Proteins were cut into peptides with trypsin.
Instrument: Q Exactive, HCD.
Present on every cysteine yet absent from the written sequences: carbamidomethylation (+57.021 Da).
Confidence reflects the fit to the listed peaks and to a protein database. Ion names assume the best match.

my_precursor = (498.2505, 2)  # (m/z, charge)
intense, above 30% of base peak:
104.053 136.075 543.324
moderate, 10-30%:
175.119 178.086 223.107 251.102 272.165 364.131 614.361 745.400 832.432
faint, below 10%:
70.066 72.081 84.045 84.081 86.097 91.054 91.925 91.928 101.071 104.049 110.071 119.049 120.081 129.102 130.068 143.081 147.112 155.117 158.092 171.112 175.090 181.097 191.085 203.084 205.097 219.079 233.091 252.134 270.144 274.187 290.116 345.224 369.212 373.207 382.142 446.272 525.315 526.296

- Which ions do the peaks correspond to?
  175.119 = y1 +R; 274.187 = y2 +V; 345.224 = y3 +A; 446.272 = y4 +T; 543.324 = y5 +P; 272.165 = y5²⁺; 614.361 = y6 +A; 745.400 = y7 +M; 373.207 = y7²⁺; 832.432 = y8 +S; 251.102 = b2 +YS; 382.142 = b3 +M; 158.092 = y1-NH3; 525.315 = y5-H2O; 526.296 = y5-NH3; 233.091 = b2-H2O; 364.131 = b3-H2O; 223.107 = a2; 171.112 = internal AV; 175.090 = internal MA-CO; 191.085 = internal SM-CO; 203.084 = internal MA; 219.079 = internal SM; 252.134 = internal APT-H2O; 270.144 = internal APT; 290.116 = internal SMA; 369.212 = internal PTAV; 70.066 = immonium P; 72.081 = immonium V; 104.053 = immonium M; 136.075 = immonium Y

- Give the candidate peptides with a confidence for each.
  {"YSMAPTAVR": "confident"}

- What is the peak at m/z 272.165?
  The peak at m/z 272.165 is assigned to y5²⁺, which represents the last 5 residues (PTAVR), charge 2+.

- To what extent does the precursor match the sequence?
  From the calculated m/z, 498.2526, an error of -4.2 ppm follows.

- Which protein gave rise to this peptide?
  Phosphoglycerate kinase (pgk, A3DBQ0, Acetivibrio thermocellus), residues 75 to 83.